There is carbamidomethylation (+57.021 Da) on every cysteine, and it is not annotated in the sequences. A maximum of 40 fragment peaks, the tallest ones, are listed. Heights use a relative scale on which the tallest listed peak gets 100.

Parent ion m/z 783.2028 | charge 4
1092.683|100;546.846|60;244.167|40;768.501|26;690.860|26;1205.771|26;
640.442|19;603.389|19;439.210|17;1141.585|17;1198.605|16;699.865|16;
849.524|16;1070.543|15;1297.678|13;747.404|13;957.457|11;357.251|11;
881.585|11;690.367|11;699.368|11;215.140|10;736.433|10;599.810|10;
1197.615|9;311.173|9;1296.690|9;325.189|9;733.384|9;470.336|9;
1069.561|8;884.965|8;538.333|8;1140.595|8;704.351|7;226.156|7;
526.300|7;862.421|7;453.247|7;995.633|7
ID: N[+0.9840]DEELNKLLGGITIAQGGVLPNIQAVLLPK via the M+1 peak
Posterior probability: 45%
Not ruled out: NDEELN[+0.9840]KLLGGITIAQGGVLPNIQAVLLPK via the M+1 peak - 40%
Neutral mass: 3128.782 Da (M+1 peak)
Labelled peaks, taking the likeliest candidate: 244.167 (y2), 357.251 (y3), 470.336 (y4), 640.442 (y6), 768.501 (y7), 881.585 (y8), 995.633 (y9), 1092.683 (y10), 546.846 (y10++), 1205.771 (y11), 603.389 (y11++), 957.457 (b8), 1070.543 (b9), 1297.678 (b12), 699.865 (b13++), 226.156 (y2-H2O), 538.333 (y10-NH3++), 690.860 (b13-H2O++), 747.404 (b14-H2O++), 215.140 (internal-IT), 325.189 (internal-LPN), 453.247 (internal-PNIQ)

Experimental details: Sample conditions: organism: Montipora capitata; material: skeletal matrix; treatment: non-bleached. Cleavage enzyme: trypsin. The mass spectrometer used was Q Exactive, with HCD as the fragmentation method.